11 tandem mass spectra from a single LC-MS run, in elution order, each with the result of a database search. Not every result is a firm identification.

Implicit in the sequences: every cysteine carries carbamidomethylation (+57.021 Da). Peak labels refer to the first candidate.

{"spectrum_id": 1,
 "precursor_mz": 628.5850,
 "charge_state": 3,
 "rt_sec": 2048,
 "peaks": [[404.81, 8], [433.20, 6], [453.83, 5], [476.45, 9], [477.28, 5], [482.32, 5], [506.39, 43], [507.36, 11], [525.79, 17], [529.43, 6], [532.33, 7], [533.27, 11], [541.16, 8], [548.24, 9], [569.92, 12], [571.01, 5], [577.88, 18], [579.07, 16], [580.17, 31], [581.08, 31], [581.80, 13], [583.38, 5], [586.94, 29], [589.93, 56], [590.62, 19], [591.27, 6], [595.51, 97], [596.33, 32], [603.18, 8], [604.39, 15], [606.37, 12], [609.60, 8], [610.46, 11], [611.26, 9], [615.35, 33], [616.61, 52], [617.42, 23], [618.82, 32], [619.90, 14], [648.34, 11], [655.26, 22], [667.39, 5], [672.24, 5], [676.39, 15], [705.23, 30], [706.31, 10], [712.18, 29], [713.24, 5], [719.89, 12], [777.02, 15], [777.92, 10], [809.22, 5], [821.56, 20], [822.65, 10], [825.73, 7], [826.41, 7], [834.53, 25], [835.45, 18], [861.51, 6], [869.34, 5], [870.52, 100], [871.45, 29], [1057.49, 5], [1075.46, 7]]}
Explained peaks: 533.27 y6, 648.34 y7 +D, 705.23 y8 +G, 1075.46 y12, 586.94 y13^2+ +P, 615.35 y14^2+ +G, 655.26 b5, 712.18 b6 +G, 809.22 b7 +P, 453.83 b8^2+ +P, 482.32 b9^2+ +G, 525.79 b10^2+ +S, 589.93 b11^2+ +E, 618.82 b12^2+ +G, 676.39 b13^2+ +D, 825.73 b17^2+, 869.34 b18^2+ +S, 577.88 y13-18^2+, 404.81 b8-98^2+, 433.20 b9-98^2+, 541.16 b11-98^2+, 569.92 b12-98^2+, 777.02 b17-98^2+, 476.45 y5 or b10-98^2+, 595.51 prec-98^3+, 706.31 y8 13C, 713.24 b6 13C
Putative peptide: RDS[+79.9663]SEGPPGSEGDGGGQSK, toss-up, 60% or RDSS[+79.9663]EGPPGSEGDGGGQSK, long shot, 30% or RDSSEGPPGS[+79.9663]EGDGGGQSK, long shot, 5%
These differ only in where the modification sits.
From protein: SNF-related serine/threonine-protein kinase (Snrk, Q8VDU5) | Taxon: Mus musculus | Precursor neutral mass: 1882.733 Da

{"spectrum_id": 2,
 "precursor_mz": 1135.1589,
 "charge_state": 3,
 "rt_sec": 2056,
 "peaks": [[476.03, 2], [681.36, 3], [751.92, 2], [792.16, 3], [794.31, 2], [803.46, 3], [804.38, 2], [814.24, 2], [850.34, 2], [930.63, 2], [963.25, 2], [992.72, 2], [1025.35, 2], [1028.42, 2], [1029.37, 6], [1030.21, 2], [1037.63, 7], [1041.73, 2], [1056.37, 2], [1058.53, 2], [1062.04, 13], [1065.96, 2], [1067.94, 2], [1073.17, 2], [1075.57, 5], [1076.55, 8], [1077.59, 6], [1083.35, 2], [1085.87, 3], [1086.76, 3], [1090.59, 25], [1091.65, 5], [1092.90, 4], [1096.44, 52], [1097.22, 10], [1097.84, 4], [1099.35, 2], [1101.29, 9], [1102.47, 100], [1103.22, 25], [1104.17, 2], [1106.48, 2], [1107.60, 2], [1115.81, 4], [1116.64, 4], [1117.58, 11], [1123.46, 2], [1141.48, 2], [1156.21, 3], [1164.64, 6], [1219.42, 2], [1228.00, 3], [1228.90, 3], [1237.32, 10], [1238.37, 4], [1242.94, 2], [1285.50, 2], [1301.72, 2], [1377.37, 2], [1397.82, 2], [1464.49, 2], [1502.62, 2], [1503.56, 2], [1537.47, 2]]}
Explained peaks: 803.46 y8, 1075.57 y11 +SGK, 751.92 y16^2+, 850.34 b8, 1164.64 b24^2+, 1029.37 b22-98^2+, 1115.81 b24-98^2+, 1102.47 prec-98^3+
Putative peptide: SDQSSTEDSGKPTGGNS[+79.9663]GKPTGGDSGKPTEAGSNK selected as M+1, toss-up, 50% or SDQSSTEDS[+79.9663]GKPTGGNSGKPTGGDSGKPTEAGSNK selected as M+1, long shot, 10% or SDQSSTEDSGKPT[+79.9663]GGNSGKPTGGDSGKPTEAGSNK selected as M+1, long shot, 10%
These differ only in where the modification sits.
Precursor neutral mass: 3402.455 Da (M+1 peak)

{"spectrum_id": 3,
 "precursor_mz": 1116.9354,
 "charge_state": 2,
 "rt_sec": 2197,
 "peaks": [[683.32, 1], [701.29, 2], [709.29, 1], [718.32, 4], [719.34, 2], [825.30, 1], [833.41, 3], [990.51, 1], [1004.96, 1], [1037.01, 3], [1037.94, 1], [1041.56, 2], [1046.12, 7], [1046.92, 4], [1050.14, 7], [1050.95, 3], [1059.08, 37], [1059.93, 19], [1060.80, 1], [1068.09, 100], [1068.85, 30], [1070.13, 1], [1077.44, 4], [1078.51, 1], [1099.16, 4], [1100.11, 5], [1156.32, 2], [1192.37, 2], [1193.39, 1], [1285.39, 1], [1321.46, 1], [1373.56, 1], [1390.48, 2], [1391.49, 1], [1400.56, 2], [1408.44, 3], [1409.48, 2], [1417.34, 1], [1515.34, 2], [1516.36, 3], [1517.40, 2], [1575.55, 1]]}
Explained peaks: 718.32 y6, 833.41 y7 +D, 1077.44 y9 +ED, 1408.44 y12 +SED, 1068.09 prec-98^2+, 719.34 y6 13C, 1078.51 y9 13C, 1409.48 y12 13C
Putative peptide: PGVTS[+79.9663]TSDSEDEDDQEGEKK, long shot, 30% or PGVTSTS[+79.9663]DSEDEDDQEGEKK, long shot, 20% or PGVT[+79.9663]STSDSEDEDDQEGEKK, long shot, 20% or PGVTST[+79.9663]SDSEDEDDQEGEKK, long shot, 15%
These differ only in where the modification sits.
From protein: PC4 and SFRS1-interacting protein (Psip1, Q99JF8) | Taxon: Mus musculus | Precursor neutral mass: 2231.856 Da

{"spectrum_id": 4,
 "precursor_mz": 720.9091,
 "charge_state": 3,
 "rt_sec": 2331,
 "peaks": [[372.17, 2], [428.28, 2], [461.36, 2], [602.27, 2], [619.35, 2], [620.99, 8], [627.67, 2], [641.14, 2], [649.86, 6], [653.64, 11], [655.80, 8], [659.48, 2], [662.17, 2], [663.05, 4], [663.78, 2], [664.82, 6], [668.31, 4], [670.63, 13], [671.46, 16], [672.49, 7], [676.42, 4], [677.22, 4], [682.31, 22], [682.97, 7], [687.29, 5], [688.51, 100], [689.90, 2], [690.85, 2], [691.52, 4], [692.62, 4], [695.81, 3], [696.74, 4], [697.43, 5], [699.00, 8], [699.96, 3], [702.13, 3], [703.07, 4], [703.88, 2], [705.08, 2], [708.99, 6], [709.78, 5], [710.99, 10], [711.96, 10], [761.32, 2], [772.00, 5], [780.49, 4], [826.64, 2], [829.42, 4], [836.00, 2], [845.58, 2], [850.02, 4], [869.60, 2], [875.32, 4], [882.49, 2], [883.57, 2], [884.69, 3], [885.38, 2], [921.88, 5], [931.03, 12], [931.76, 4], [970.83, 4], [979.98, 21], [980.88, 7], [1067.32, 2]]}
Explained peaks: 428.28 y4, 772.00 y13^2+, 829.42 y14^2+ +D, 979.98 y17^2+ +GDE, 620.99 b11^2+, 671.46 b12^2+ +T, 780.49 y14-98^2+, 931.03 y17-98^2+, 653.64 y6 or y17^3+
Putative peptide: AMGDEDS[+79.9663]GDS[+79.9663]DTS[+79.9663]PKPSPK, toss-up, 50% or AMGDEDS[+79.9663]GDSDTS[+79.9663]PKPS[+79.9663]PK, long shot, 15% or AMGDEDS[+79.9663]GDS[+79.9663]DT[+79.9663]SPKPSPK, long shot, 10% or AMGDEDS[+79.9663]GDS[+79.9663]DTSPKPS[+79.9663]PK, long shot, 10%
These differ only in where the modification sits.
From protein: Disks large-associated protein 1 (Dlgap1, Q9D415) | Taxon: Mus musculus | Precursor neutral mass: 2159.705 Da

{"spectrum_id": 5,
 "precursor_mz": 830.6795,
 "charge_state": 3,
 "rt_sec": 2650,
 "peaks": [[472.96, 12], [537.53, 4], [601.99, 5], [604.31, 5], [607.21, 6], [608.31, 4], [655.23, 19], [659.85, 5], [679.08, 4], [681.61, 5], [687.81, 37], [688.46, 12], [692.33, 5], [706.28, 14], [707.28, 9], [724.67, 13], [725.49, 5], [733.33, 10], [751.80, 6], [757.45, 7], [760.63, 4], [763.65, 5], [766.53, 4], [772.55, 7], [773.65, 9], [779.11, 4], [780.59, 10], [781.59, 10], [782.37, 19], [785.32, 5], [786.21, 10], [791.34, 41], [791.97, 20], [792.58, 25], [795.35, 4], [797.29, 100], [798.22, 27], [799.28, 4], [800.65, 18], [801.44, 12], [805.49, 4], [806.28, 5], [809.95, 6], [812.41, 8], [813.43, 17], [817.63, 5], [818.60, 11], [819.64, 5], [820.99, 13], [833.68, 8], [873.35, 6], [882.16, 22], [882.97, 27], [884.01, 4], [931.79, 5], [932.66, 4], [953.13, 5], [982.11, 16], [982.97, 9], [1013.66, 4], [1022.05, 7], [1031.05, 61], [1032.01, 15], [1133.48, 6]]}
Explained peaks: 604.31 y5, 953.13 y17^2+, 1133.48 b10, 1031.05 y19-98^2+, 687.81 y19-98^3+, 797.29 prec-98^3+
Putative peptide: SNESS[+79.9663]PNHSLHNEAADDSQLEK selected as M+1, long shot, 20% or SNES[+79.9663]SPNHSLHNEAADDSQLEK selected as M+1, long shot, 5%
These differ only in where the modification sits.
Precursor neutral mass: 2489.017 Da (M+1 peak)

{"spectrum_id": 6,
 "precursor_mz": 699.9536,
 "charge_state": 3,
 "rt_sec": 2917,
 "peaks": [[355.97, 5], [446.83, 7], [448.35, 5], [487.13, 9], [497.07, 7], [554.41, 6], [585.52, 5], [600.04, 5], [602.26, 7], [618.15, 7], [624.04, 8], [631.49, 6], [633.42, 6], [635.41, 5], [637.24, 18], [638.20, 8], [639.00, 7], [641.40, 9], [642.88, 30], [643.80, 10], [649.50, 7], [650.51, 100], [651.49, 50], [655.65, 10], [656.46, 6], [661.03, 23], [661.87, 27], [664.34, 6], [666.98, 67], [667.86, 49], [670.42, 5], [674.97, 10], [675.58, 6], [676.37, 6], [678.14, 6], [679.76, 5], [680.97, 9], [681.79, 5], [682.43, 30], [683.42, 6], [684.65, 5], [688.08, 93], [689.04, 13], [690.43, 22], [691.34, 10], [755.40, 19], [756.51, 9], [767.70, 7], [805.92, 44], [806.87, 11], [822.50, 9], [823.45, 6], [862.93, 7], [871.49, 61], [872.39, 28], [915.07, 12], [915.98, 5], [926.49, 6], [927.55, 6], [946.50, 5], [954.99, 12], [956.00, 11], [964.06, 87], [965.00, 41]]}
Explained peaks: 755.40 y13^2+, 805.92 y14^2+ +T, 871.49 y15^2+ +M, 964.06 y17^2+ +GQ, 642.88 y17^3+, 487.13 b5, 822.50 y15-98^2+, 915.07 y17-98^2+, 954.99 y17-18^2+, 666.98 prec-98^3+
Putative peptide: GLGQMTTNADTDGDS[+79.9663]YKDK selected as M+1, long shot, 30% or GLGQMTTNADTDGDSY[+79.9663]KDK selected as M+1, long shot, 15% or GLGQMT[+79.9663]TNADTDGDSYKDK selected as M+1, long shot, 5% or GLGQMTTNADT[+79.9663]DGDSYKDK selected as M+1, long shot, 5%
These differ only in where the modification sits.
Precursor neutral mass: 2096.839 Da (M+1 peak)

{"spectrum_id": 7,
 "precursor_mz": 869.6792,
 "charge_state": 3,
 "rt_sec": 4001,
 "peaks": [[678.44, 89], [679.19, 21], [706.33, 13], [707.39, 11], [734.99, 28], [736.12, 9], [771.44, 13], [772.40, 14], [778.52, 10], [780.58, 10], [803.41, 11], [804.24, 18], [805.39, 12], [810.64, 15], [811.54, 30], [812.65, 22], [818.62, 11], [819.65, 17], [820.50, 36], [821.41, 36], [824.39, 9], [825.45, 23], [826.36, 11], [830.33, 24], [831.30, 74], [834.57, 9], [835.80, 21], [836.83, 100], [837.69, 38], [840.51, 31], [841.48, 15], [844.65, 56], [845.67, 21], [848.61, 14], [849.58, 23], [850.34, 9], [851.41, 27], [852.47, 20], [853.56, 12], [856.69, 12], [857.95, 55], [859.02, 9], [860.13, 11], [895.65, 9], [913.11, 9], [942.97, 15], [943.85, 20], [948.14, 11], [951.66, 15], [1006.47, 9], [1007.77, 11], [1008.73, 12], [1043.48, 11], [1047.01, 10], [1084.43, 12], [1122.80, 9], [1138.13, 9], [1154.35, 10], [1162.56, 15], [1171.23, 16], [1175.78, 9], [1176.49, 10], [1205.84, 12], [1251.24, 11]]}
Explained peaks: -
Putative peptide: no peptide assigned
Precursor neutral mass: 2606.016 Da

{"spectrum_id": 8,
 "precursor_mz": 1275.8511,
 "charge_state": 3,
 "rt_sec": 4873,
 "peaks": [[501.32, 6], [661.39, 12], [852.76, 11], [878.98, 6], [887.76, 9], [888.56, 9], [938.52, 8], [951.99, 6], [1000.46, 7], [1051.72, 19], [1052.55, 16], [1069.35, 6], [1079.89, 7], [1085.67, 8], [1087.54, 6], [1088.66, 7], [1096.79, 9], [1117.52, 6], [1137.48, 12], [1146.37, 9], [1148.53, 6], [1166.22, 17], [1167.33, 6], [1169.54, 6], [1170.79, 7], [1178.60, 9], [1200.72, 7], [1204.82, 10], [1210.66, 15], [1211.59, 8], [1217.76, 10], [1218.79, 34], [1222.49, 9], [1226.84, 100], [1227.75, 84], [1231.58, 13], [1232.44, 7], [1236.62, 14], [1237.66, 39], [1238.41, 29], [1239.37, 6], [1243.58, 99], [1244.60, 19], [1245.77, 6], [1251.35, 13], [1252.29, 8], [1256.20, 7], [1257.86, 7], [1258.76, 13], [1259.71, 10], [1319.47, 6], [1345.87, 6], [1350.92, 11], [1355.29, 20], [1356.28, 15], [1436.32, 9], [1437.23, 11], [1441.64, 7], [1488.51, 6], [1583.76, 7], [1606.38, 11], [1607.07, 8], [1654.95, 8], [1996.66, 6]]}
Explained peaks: 661.39 y5, 1000.46 y8 +PEL, 1087.54 y9 +S, 1085.67 y20^2+, 1178.60 y22^2+ +GE, 1355.29 y24^2+ +S[+79.9663]W, 1606.38 y28^2+, 1117.52 b10, 1210.66 b22^2+, 1319.47 b24^2+ +MS, 1169.54 y22-18^2+, 1226.84 b23-98^2+, 1243.58 prec-98^3+
Putative peptide: GAEQDNPNQYS[+79.9663]WGENYAASSGLMSTSPELCPTQR, long shot, 25% or GAEQDNPNQYSWGENYAAS[+79.9663]SGLMSTSPELCPTQR, long shot, 15% or GAEQDNPNQYSWGENYAASSGLMSTS[+79.9663]PELCPTQR, long shot, 15% or GAEQDNPNQYSWGENY[+79.9663]AASSGLMSTSPELCPTQR, long shot, 10%
These differ only in where the modification sits.
Precursor neutral mass: 3824.531 Da

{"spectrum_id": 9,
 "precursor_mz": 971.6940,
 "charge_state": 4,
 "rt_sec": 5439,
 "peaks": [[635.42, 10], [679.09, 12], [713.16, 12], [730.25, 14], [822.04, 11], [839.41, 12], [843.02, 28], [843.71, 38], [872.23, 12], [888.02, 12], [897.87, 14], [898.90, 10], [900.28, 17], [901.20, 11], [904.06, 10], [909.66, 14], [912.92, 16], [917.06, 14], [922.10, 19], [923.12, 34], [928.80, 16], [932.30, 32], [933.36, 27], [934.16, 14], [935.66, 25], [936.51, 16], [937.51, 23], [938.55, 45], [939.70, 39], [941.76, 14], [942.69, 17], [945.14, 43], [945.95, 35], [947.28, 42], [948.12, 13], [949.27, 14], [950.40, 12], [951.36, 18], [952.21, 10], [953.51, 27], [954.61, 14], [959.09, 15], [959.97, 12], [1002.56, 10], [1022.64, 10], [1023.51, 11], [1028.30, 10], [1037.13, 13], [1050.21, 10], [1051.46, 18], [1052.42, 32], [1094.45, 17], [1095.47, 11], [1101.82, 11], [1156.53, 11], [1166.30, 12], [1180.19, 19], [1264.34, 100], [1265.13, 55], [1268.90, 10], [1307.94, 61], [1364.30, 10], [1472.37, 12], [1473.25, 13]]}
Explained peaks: 917.06 y16^2+, 1051.46 y19^2+ +VLG, 1180.19 y22^2+ +GVT, 1264.34 y24^2+ +PA, 1307.94 y25^2+ +S, 1364.30 y26^2+ +L, 1472.37 y28^2+ +TD, 730.25 b6, 1156.53 b10, 1023.51 b9-18, 932.30 b18-18^2+, 947.28 prec-98^4+
Putative peptide: QEESQQPLTDLSPAGVTVLGAFGDS[+79.9663]PTPTPDHEEPR selected as M+1, long shot, 30% or QEESQQPLTDLSPAGVTVLGAFGDSPT[+79.9663]PTPDHEEPR selected as M+1, long shot, 15% or QEESQQPLTDLSPAGVTVLGAFGDSPTPT[+79.9663]PDHEEPR selected as M+1, long shot, 15%
These differ only in where the modification sits.
Precursor neutral mass: 3882.747 Da (M+1 peak)

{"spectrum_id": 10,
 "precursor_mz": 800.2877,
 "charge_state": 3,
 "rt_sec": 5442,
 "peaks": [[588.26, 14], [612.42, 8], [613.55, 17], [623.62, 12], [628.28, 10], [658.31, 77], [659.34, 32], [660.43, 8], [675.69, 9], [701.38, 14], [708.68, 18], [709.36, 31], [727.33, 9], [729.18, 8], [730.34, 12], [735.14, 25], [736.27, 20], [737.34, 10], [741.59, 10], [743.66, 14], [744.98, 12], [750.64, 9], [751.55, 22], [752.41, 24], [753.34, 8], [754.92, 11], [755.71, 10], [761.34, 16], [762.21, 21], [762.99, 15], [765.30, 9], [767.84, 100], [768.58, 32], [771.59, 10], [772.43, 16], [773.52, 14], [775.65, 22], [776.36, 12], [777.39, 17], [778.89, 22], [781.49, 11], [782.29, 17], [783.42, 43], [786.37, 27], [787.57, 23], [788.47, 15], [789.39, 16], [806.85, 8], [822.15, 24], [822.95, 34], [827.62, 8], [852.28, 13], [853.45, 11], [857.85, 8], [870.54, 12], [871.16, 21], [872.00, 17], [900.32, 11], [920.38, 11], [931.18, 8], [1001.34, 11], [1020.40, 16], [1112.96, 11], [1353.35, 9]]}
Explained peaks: 658.31 y5, 786.37 y6 +Q, 781.49 y12^2+, 1001.34 b7, 1353.35 b10 +S[+79.9663]GQ, 750.64 b11^2+ +F, 1112.96 b17^2+, 628.28 b10-98^2+, 871.16 b13^2+ or b14-98^2+, 767.84 prec-98^3+, 659.34 y5 13C
Putative peptide: LS[+79.9663]DCS[+79.9663]DYS[+79.9663]GQFLQPEAWR, toss-up, 50% or LS[+79.9663]DCSDY[+79.9663]S[+79.9663]GQFLQPEAWR, long shot, 20% or LSDCS[+79.9663]DY[+79.9663]S[+79.9663]GQFLQPEAWR, long shot, 15% or LS[+79.9663]DCS[+79.9663]DY[+79.9663]SGQFLQPEAWR, long shot, 5%
These differ only in where the modification sits.
From protein: Voltage-dependent calcium channel gamma-7 subunit (Cacng7, P62956) | Taxon: Mus musculus | Precursor neutral mass: 2397.841 Da

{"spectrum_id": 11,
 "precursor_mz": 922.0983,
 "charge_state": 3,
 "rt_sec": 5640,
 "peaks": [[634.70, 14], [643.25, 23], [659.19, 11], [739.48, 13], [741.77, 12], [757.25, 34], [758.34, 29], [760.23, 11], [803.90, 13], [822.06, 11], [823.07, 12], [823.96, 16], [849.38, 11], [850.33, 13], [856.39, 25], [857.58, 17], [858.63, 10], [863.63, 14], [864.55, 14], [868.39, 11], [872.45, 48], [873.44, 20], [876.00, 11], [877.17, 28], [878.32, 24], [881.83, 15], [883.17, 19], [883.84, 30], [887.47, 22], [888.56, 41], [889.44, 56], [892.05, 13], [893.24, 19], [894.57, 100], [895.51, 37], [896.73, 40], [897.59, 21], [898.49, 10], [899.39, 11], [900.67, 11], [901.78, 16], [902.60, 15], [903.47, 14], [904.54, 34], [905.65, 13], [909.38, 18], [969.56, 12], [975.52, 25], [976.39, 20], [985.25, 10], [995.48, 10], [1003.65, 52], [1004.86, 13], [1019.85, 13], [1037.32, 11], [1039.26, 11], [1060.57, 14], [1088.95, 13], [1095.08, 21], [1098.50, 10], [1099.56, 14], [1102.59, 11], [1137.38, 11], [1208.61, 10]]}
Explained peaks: 643.25 y6, 856.39 y8 +VN, 969.56 y9 +I, 1098.50 y10 +E, 803.90 y15^2+, 894.57 y16^2+ +T[+79.9663], 1060.57 b20^2+, 1208.61 b23^2+ +PQA, 634.70 b13-98^2+ or y12^2+, 757.25 b8 or y7, 1003.65 y18^2+ or b19^2+, 857.58 y8 13C
Putative peptide: S[+79.9663]SGTASSVAFT[+79.9663]PLQGLEIVNPQAAEK selected as M+2, long shot, 30% or SSGTAS[+79.9663]SVAFT[+79.9663]PLQGLEIVNPQAAEK selected as M+2, long shot, 15% or SS[+79.9663]GTASSVAFT[+79.9663]PLQGLEIVNPQAAEK selected as M+2, long shot, 15% or SSGT[+79.9663]ASSVAFT[+79.9663]PLQGLEIVNPQAAEK selected as M+2, long shot, 10%
These differ only in where the modification sits.
Precursor neutral mass: 2763.273 Da (M+2 peak)

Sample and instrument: This one is from Mus musculus. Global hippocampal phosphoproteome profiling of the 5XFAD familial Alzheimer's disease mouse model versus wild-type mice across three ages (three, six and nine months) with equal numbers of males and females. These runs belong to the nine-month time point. Hippocampus lysed in 2% SDS with protease/phosphatase inhibitors, FASP digestion with LysC/trypsin, C18 desalting, TiO2 phosphopeptide enrichment; 300 ng injected, randomized; NanoAcquity UPLC with Orbitrap Elite LC-MS/MS. The sample: material: hippocampus; time: 9 months of age; extract: TiO2-enriched phosphopeptides. The digesting enzyme was trypsin. Precursors were fragmented using CID; instrument: LTQ Orbitrap Elite. The fragment scans are low resolution (about ±0.5 m/z).